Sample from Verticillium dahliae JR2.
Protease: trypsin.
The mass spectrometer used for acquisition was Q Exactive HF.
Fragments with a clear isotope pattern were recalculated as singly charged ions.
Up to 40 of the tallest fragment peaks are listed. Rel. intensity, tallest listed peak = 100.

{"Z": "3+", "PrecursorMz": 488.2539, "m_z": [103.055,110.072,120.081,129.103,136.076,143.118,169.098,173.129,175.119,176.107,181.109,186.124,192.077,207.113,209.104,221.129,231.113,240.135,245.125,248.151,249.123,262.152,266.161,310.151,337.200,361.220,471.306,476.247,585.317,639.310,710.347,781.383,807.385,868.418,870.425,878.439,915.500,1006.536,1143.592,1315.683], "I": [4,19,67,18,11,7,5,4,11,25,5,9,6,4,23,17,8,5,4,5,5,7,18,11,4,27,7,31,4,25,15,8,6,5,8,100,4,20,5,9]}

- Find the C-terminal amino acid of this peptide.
  Arginine, written R.

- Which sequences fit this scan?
  FTAHKPAAYDVSR (0.99)

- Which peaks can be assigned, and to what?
  y8 at 878.439, imm. F at 120.081, y4 at 476.247, y3 at 361.220, y5 at 639.310, int. AH at 209.104, y9 at 1006.536, imm. H at 110.072, int. HK at 266.161, a2 at 221.129, y6 at 710.347, int. TAH at 310.151, imm. Y at 136.076, y1 at 175.119, y12 at 1315.683, y7 at 781.383, b2-H2O at 231.113, y2 at 262.152, int. PA at 169.098, b2 at 249.123, int. AH-CO at 181.109, y10 at 1143.592, int. PAA at 240.135, b5 at 585.317, int. AHK at 337.200, y2-NH3 at 245.125

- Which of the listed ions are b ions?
  b2 and b5.

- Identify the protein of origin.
  ATP synthase subunit d, mitochondrial (BJF96_g8769, A0A2J8CPM4), residues 75 to 87.